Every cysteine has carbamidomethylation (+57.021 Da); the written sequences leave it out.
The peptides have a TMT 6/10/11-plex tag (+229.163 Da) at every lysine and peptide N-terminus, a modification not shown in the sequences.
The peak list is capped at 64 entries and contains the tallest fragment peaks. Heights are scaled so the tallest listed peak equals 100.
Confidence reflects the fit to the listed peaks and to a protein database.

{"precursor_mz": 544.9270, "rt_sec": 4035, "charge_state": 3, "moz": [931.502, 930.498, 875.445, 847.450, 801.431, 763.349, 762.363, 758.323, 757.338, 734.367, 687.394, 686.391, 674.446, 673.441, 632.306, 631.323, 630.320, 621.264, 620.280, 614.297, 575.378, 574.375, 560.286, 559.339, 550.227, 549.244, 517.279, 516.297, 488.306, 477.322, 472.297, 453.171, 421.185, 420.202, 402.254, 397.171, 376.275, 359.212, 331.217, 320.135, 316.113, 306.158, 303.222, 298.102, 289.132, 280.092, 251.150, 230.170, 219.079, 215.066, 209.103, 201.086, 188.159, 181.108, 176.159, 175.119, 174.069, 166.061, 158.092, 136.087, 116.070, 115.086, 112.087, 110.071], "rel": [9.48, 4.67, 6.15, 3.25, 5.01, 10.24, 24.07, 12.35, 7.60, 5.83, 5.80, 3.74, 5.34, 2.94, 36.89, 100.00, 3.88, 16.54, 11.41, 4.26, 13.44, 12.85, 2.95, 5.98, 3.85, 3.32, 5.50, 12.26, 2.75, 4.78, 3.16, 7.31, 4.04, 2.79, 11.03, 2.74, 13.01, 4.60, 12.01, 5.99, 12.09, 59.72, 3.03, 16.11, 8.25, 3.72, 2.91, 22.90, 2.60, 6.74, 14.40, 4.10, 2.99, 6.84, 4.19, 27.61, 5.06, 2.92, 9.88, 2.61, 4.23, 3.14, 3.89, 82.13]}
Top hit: TANDMIHAEN(deam)MR
P(correct): 99%
Modified residues: deamidation on N10
Chemical formula: C63[13C]4H110N19[15N]O23S2
Precursor mass error: -0.4 ppm
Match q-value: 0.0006
Fragment annotation: y1+ +R (175.119) | y2+ +M (306.158) | y3+ +N(deam) (421.185) | y4+ +E (550.227) | y5+ +A (621.264) | y6+ +H (758.323) | b1+ +T (331.217) | b2+ +A (402.254) | b3+ +N (516.297) | b4+ +D (631.323) | b5+ +M (762.363) | b6+ +I (875.445) | y1-NH3+ (158.092) | y2-NH3+ (289.132) | b4-NH3+ (614.297) | a1+ (303.222) | a3+ (488.306) | a5+ (734.367) | a6+ (847.450) | internal HA-CO (181.108) | internal AE (201.086) | internal HA (209.103) | internal IH (251.150) | internal AEN(deam)-H2O (298.102) | internal AEN(deam) (316.113) | internal HAEN(deam) (453.171) | imm. H (110.071) | imm. R-NH3 (112.087) | tag ion (230.170)

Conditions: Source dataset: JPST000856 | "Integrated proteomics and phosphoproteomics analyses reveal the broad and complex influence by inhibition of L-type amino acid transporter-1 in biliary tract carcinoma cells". Species: Homo sapiens. Sample conditions: strain: KKU-100; material: biliary tract cancer cells; extract: whole proteome. Proteolytic enzyme: trypsin. The experiment used Q Exactive as its mass spectrometer.